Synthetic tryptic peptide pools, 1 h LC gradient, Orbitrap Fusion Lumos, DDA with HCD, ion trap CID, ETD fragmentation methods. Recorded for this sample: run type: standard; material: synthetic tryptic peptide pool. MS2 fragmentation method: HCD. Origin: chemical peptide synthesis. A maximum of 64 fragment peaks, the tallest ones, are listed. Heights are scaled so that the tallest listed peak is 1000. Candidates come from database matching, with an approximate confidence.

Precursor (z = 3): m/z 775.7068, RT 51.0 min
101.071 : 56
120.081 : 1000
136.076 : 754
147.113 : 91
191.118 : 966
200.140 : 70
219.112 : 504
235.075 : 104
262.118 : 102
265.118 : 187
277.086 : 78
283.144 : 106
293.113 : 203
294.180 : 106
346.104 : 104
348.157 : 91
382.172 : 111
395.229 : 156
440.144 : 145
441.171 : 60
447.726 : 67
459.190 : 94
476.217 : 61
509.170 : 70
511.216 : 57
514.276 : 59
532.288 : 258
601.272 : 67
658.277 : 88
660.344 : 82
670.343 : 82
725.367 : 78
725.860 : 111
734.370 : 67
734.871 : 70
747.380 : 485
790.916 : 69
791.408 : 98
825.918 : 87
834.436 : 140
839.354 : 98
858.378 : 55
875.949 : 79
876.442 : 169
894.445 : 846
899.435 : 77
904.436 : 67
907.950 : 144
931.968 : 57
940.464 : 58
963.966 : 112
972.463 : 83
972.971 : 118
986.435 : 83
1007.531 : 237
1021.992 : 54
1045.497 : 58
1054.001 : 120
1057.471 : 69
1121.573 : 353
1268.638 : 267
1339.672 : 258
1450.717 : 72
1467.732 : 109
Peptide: AFYEM[Oxidation]SLQAFNIFSQHTFK
Confidence in the match: 99%
Modified residues: oxidation on M5
Formula: C109H153N25O30S
Calculated mass: 2324.0936 Da
Order taken from the database: A1-F2
Interpreted peaks: immonium Q (101.07); immonium F (120.08); immonium Y (136.08); y1 (147.11); a2 (191.12); b2 (219.11); M[Oxidation]S internal (235.08); FN internal (262.12); YE-CO internal (265.12); EM[Oxidation] internal (277.09); YE internal (293.11); y2 (294.18); M[Oxidation]SL internal (348.16); b3 (382.17); y3 (395.23); YEM[Oxidation] internal (440.14); y7²⁺ (447.73); M[Oxidation]SLQ internal (476.22); b4 (511.22); y4-H2O (514.28); y4 (532.29); y5 (660.34); y11²⁺ (670.34); y12-H2O²⁺ (725.37); y12-NH3²⁺ (725.86); y12²⁺ (734.37); y12²⁺ isotope (734.87); y6 (747.38); y13²⁺ (790.92); y13²⁺ isotope (791.41); y14-NH3²⁺ (825.92); y14²⁺ (834.44); b7 (858.38); y15-CH4SO²⁺ (875.95); y7-H2O (876.44); y7 (894.45); y15-NH3²⁺ (899.44); y15²⁺ (907.95); y16-CH4SO²⁺ (940.46); y16-NH3²⁺ (963.97); y16²⁺ (972.46); y16²⁺ isotope (972.97); b8 (986.44); y8 (1007.53); y17-CH4SO²⁺ (1021.99); y17-NH3²⁺ (1045.50); y17²⁺ (1054.00); b9 (1057.47); y9 (1121.57); y10 (1268.64); y11 (1339.67); y12-NH3 (1450.72); y12 (1467.73)